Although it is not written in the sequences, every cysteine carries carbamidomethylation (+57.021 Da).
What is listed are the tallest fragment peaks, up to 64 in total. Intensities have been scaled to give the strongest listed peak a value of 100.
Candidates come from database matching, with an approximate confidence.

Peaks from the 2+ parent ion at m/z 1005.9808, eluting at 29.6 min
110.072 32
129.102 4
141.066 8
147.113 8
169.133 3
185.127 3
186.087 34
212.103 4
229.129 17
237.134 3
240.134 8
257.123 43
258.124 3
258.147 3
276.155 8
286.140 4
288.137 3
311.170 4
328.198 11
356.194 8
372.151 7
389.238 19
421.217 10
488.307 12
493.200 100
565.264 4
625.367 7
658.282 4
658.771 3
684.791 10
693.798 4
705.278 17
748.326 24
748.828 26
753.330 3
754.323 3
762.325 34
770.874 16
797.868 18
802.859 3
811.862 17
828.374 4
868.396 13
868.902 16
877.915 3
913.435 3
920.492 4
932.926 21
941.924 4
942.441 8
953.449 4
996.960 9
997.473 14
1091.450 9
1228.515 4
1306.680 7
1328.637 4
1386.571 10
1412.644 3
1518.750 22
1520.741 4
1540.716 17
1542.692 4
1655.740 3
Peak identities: y1 147.11, y2 276.16, y3 389.24, y4 488.31, y5 625.37, y8 920.49, y12 1306.68, y14 1518.75, y15 1655.74, y15^2 828.37, y16^2 877.92, y17^2 913.44, b3 186.09, b4 257.12, b5 356.19, b6 493.20, b8 705.28, b12 1091.45, b13 1228.52, b14^2 658.28, b15 1386.57, b15^2 693.80, b16^2 762.33, b17^2 811.86, b18^2 868.40, b19^2 932.93, y1-H2O 129.10, y2-H2O 258.15, y16-H2O^2 868.90, b15-H2O^2 684.79, b16-H2O^2 753.33, b17-H2O^2 802.86, a4 229.13, a5 328.20, p-H2O^2 996.96, p-NH3^2 997.47, int(HV) 237.13, immonium H 110.07
Best hit: GGAAVDPDSGLEHSAHVLEK with a sodium ion in place of a proton (+21.982 Da) (unlocalised)
Estimated probability: 0.90
Species: Homo sapiens

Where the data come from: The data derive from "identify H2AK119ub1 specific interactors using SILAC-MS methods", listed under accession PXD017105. The biological material was derived from Homo sapiens. Conditions of this sample: strain: HEK293T; material: nuclear extract pull-down; extract: mononucleosome pull-down, in-gel digest; bait: H2AK119ub1 mononucleosome and unmodified H2A mononucleosome mixed. The sample was digested using trypsin. These are HCD spectra acquired on Q Exactive.